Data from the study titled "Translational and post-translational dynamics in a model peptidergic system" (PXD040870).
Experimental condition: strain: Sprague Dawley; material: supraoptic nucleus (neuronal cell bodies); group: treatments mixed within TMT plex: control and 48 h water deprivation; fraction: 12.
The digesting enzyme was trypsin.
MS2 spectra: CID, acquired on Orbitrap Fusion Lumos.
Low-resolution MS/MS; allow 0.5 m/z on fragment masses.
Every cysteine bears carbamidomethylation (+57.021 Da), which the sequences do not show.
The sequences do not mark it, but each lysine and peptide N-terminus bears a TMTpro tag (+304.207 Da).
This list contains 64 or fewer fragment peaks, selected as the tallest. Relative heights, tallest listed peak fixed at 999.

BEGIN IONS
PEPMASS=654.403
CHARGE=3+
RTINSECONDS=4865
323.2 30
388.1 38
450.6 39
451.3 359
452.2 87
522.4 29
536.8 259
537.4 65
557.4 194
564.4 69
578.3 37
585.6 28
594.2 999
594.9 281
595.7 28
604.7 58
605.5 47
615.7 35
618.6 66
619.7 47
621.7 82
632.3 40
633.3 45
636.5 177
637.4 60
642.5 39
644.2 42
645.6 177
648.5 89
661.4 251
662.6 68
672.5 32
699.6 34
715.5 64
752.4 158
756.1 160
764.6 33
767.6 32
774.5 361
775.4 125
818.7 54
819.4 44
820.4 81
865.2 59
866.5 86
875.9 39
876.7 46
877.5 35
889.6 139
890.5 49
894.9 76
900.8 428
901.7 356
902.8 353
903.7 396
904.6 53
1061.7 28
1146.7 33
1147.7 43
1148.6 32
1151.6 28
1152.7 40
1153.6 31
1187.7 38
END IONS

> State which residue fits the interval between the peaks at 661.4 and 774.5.
The difference is 113.1, which corresponds to leucine or isoleucine (L/I), residue mass 113.1.

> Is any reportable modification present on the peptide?
No, none.

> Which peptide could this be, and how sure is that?
KYGDDLPIK 0.99

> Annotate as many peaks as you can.
* 451.3 = y1
* 452.2 = y1 isotope
* 536.8 = b4^2
* 564.4 = y2
* 594.2 = b5^2
* 648.5 = p-H2O^3
* 661.4 = y3
* 662.6 = y3 isotope
* 756.1 = b8^2
* 774.5 = y4
* 775.4 = y4 isotope
* 889.6 = y5
* 890.5 = y5 isotope
* 1061.7 = y7
* 1187.7 = b5

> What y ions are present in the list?
y1, y2, y3, y4, y5 and y7.